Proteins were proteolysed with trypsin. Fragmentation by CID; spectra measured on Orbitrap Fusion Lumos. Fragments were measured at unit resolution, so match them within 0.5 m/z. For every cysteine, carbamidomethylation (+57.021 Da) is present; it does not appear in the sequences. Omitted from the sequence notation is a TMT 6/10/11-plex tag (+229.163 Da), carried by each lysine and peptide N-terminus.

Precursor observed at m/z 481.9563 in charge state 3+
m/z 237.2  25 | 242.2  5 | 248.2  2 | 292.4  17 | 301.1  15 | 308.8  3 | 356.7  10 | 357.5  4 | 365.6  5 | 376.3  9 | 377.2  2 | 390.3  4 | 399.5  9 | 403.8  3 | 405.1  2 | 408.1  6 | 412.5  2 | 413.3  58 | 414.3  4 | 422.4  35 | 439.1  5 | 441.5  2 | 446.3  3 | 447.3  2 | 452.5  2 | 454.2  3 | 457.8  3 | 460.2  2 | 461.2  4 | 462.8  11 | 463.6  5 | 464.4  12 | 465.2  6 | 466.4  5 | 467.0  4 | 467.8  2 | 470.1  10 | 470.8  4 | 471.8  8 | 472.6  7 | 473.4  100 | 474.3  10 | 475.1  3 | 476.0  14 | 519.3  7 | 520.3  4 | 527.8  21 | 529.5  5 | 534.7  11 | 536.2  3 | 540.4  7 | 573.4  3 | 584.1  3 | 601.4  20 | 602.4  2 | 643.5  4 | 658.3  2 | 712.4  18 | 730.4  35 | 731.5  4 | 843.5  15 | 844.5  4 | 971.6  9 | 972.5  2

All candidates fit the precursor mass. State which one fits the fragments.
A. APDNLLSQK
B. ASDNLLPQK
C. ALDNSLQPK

Option: C; peptide: ALDNSLQPK.

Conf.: 0.99
Annotation:
y2 2+	237.2
b1	301.1
b5-H2O 2+	356.7
y1	376.3
y1 13C	377.2
b6-H2O 2+	413.3
b6 2+	422.4
y2	473.4
y2 13C	474.3
precursor-H2O 3+	476.0
b8 2+	534.7
y3	601.4
y3 13C	602.4
b4	643.5
b5-H2O	712.4
b5	730.4
b5 13C	731.5
b6	843.5
b6 13C	844.5
b7	971.6
b7 13C	972.5